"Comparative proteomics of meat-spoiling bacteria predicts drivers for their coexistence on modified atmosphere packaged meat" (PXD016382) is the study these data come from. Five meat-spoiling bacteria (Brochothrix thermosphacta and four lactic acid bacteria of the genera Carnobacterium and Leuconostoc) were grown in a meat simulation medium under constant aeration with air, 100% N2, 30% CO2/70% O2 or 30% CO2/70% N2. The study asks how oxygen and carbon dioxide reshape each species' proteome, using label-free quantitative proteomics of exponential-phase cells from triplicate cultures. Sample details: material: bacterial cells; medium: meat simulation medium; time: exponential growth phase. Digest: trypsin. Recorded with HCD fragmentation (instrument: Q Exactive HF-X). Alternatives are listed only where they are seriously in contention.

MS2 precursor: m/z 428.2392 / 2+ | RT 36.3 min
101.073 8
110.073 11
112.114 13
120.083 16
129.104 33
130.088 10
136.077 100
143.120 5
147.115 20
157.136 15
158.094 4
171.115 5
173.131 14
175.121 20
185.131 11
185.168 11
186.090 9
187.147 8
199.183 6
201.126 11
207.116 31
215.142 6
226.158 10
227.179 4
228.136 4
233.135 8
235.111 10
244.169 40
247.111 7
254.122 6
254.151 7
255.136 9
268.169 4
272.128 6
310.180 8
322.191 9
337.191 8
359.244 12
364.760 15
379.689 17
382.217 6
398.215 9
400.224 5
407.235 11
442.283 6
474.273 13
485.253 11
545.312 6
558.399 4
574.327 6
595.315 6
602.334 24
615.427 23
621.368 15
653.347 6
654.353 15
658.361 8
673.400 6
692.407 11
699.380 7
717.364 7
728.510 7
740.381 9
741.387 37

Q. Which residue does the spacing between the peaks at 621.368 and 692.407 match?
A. Observed 71.039, residue mass 71.037, matched to alanine (A).

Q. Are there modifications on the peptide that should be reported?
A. No, there is none to report.

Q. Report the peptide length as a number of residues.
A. It contains 7 residues.

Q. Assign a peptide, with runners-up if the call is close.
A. YATLYPK
How sure: 95%

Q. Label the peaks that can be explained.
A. 129.104 [y(1)-H2O], 130.088 [y(1)-NH3], 136.077 [imm(Y)], 147.115 [y(1)], 207.116 [a(2)], 226.158 [y(2)-H2O], 235.111 [b(2)], 244.169 [y(2)], 407.235 [y(3)], 621.368 [y(5)], 692.407 [y(6)]

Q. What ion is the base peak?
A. m/z 136.077 is assigned as imm(Y), that is, the immonium ion of tyrosine.

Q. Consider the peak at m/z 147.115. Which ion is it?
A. The m/z 147.115 peak is y(1), meaning the last residue (K), charge 1+.

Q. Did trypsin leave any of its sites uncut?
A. No missed cleavages.